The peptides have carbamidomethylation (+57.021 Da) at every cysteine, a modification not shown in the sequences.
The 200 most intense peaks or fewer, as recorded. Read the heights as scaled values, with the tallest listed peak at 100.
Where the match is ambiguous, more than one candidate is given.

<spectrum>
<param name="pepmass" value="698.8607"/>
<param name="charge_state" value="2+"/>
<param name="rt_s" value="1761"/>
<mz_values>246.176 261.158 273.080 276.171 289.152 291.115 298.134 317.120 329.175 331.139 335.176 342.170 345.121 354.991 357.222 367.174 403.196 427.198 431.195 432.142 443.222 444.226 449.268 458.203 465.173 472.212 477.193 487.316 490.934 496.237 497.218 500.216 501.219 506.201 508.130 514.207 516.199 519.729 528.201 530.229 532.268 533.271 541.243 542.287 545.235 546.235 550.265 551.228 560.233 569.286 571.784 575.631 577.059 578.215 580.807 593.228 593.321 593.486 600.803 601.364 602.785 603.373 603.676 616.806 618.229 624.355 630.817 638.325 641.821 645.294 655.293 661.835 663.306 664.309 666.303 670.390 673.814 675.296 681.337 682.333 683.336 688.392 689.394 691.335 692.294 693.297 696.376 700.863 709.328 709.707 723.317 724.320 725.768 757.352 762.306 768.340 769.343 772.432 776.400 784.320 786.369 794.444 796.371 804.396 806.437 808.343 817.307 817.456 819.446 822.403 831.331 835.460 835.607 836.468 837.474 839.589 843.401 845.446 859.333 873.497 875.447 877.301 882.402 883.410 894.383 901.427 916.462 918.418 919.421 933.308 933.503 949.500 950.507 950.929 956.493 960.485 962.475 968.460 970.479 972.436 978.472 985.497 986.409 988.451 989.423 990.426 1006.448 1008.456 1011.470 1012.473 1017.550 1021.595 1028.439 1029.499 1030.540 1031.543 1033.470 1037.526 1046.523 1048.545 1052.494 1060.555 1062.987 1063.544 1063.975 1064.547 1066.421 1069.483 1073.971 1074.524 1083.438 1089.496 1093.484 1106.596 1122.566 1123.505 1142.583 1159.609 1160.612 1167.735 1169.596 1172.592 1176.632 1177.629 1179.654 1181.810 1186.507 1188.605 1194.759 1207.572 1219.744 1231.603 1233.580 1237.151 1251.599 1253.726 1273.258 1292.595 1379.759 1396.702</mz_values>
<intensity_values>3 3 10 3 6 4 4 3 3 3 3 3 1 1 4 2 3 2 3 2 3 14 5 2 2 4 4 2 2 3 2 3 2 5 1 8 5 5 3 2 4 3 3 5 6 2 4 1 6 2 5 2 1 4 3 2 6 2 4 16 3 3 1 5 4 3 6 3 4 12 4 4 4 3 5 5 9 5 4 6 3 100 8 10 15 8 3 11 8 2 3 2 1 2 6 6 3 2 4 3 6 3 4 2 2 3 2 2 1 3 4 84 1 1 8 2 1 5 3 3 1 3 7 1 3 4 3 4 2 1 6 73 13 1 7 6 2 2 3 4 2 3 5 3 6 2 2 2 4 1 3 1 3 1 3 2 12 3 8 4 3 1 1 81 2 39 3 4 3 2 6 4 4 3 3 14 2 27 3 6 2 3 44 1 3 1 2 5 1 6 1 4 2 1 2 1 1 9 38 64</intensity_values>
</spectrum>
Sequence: GYLNNFSNLQVK
Reliability: near certain
PTMs: none | Theoretical neutral mass: 1395.7147 Da | Backbone bonds with an ion: 8 of 11 | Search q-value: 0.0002 | Protein match: Ubiquitin-like modifier-activating enzyme ATG7 (PDIGIT_LOCUS8505, A0A9W4UGR8) | Residues: 640-651 | Species: Periconia digitata | Observed mass: 1395.707 Da
Matched peaks:
| m/z | ion |
|---|---|
| 246.18 | y2 |
| 431.20 | b4-NH3 |
| 443.22 | internal SNLQ |
| 487.32 | y4 |
| 532.27 | y9++ |
| 545.24 | b5-NH3 |
| 546.24 | b5-NH3 iso1 |
| 601.36 | y5 |
| 661.84 | y11-NH3++ |
| 670.39 | y6-H2O |
| 688.39 | y6 |
| 689.39 | y6 iso1 |
| 692.29 | b6-NH3 |
| 693.30 | b6-NH3 iso1 |
| 709.33 | b6 |
| 796.37 | b7 |
| 817.46 | y7-H2O |
| 835.46 | y7 |
| 836.47 | y7 iso1 |
| 949.50 | y8 |
| 950.51 | y8 iso1 |
| 1006.45 | b9-NH3 |
| 1046.52 | y9-NH3 |
| 1063.54 | y9 |
| 1064.55 | y9 iso1 |
| 1159.61 | y10-NH3 |
| 1160.61 | y10-NH3 iso1 |
| 1176.63 | y10 |
| 1177.63 | y10 iso1 |
| 1233.58 | b11-NH3 |

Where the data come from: Biological source: Periconia digitata. Recorded for this sample: strain: Y3 (CNCM I-4278); material: mycelium. For digestion, trypsin was used. The spectra were recorded on timsTOF Pro.